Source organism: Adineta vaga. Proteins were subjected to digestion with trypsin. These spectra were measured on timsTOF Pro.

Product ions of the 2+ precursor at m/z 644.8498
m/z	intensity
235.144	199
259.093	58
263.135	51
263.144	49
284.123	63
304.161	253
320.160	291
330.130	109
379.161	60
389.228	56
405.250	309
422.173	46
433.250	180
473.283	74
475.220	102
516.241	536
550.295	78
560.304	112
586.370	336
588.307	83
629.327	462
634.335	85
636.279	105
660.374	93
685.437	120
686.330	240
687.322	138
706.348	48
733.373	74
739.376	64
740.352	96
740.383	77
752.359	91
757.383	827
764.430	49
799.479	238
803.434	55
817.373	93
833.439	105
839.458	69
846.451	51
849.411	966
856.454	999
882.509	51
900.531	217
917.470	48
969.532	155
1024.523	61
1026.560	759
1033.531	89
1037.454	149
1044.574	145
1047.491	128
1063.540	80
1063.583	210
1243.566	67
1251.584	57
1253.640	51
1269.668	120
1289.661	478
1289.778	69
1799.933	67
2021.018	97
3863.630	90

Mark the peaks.
235.144 a2 | 263.135 b2 | 320.160 b3 | 405.250 a4 | 433.250 b4 | 629.327 y5 | 660.374 b6 | 739.376 y6-18 | 740.352 y6-17 | 757.383 y6 | 856.454 y7 | 969.532 y8 | 1026.560 y9

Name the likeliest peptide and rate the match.
VYGIVQPLEDR
Probability correct: 95%

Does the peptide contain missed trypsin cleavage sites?
None.

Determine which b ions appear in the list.
b2, b3, b4 and b6.